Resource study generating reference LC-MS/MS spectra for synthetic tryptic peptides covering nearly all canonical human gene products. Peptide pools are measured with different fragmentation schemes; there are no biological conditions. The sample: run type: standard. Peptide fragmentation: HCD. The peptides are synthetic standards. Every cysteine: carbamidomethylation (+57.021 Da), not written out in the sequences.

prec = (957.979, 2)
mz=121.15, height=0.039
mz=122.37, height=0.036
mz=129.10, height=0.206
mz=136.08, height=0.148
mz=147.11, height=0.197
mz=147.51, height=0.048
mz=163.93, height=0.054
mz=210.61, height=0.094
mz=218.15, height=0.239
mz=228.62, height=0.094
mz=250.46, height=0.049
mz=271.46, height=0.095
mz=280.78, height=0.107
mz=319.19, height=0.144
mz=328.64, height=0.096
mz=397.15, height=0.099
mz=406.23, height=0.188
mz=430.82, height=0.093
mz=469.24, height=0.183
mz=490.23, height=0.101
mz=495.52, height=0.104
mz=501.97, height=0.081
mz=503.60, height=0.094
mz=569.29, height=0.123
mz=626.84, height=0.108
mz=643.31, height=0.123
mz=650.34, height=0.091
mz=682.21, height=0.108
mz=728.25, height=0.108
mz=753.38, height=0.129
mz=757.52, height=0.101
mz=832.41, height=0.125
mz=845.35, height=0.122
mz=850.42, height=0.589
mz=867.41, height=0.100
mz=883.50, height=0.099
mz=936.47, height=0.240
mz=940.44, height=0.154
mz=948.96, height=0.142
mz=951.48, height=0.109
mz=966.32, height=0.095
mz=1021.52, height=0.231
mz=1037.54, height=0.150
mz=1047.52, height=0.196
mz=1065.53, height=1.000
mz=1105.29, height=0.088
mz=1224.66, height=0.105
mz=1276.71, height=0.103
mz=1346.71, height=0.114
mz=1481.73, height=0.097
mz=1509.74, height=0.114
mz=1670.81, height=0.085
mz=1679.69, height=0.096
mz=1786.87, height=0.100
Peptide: FSSQSSRALTPPSYSTAK
Reliability: good
Modifications: none | Chemical formula: C83H131N23O29 | Intensity explained: 47% | Cleavages seen: 8 of 17 | Order not shown by the fragments: F1-L9, P12-S13
Peak annotations:
mz=121.15, height=0.039, ion=unknown
mz=122.37, height=0.036, ion=unknown
mz=129.10, height=0.206, ion=y1-H2O
mz=136.08, height=0.148, ion=imm Y
mz=147.11, height=0.197, ion=y1
mz=147.51, height=0.048, ion=unknown
mz=163.93, height=0.054, ion=unknown
mz=210.61, height=0.094, ion=unknown
mz=218.15, height=0.239, ion=y2
mz=228.62, height=0.094, ion=unknown
mz=250.46, height=0.049, ion=unknown
mz=271.46, height=0.095, ion=unknown
mz=280.78, height=0.107, ion=unknown
mz=319.19, height=0.144, ion=y3
mz=328.64, height=0.096, ion=unknown
mz=397.15, height=0.099, ion=unknown
mz=406.23, height=0.188, ion=y4
mz=430.82, height=0.093, ion=unknown
mz=469.24, height=0.183, ion=unknown
mz=490.23, height=0.101, ion=unknown
mz=495.52, height=0.104, ion=unknown
mz=501.97, height=0.081, ion=unknown
mz=503.60, height=0.094, ion=unknown
mz=569.29, height=0.123, ion=y5
mz=626.84, height=0.108, ion=unknown
mz=643.31, height=0.123, ion=unknown
mz=650.34, height=0.091, ion=unknown
mz=682.21, height=0.108, ion=unknown
mz=728.25, height=0.108, ion=unknown
mz=753.38, height=0.129, ion=y7
mz=757.52, height=0.101, ion=unknown
mz=832.41, height=0.125, ion=y8-H2O
mz=845.35, height=0.122, ion=unknown
mz=850.42, height=0.589, ion=y8
mz=867.41, height=0.100, ion=unknown
mz=883.50, height=0.099, ion=unknown
mz=936.47, height=0.240, ion=unknown
mz=940.44, height=0.154, ion=unknown
mz=948.96, height=0.142, ion=unknown
mz=951.48, height=0.109, ion=y9
mz=966.32, height=0.095, ion=unknown
mz=1021.52, height=0.231, ion=unknown
mz=1037.54, height=0.150, ion=unknown
mz=1047.52, height=0.196, ion=b10-H2O
mz=1065.53, height=1.000, ion=b10
mz=1105.29, height=0.088, ion=unknown
mz=1224.66, height=0.105, ion=unknown
mz=1276.71, height=0.103, ion=unknown
mz=1346.71, height=0.114, ion=unknown
mz=1481.73, height=0.097, ion=a14
mz=1509.74, height=0.114, ion=b14
mz=1670.81, height=0.085, ion=unknown
mz=1679.69, height=0.096, ion=unknown
mz=1786.87, height=0.100, ion=unknown